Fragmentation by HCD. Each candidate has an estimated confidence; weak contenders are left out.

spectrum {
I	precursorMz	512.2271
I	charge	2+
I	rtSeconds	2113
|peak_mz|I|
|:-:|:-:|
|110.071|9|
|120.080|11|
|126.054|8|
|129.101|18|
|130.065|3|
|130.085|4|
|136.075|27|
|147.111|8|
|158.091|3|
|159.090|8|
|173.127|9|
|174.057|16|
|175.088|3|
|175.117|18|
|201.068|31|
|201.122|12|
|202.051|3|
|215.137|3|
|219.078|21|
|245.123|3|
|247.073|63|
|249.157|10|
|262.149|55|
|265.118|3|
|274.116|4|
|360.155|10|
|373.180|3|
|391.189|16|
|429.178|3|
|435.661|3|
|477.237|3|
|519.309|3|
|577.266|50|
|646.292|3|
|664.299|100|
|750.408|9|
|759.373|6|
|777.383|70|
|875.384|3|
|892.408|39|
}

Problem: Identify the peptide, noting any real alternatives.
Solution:
1) MDLSWESR, probability 99%

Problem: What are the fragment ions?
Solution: y5 = 664.299, y6 = 777.383, b2 = 247.073, y2 = 262.149, y4 = 577.266, y7 = 892.408, a2 = 219.078, y1 = 175.117, y3 = 391.189, internal-LS = 201.122, b3 = 360.155, internal-LS-CO = 173.127, imm. W = 159.090, y6-H2O = 759.373, internal-SW = 274.116, y5-H2O = 646.292, y1-NH3 = 158.091, y2-NH3 = 245.123, y3-H2O = 373.180, y7-NH3 = 875.384, b4-H2O = 429.178

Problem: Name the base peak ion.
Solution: It is y5 at m/z 664.299: the last 5 residues (SWESR), charge 1+.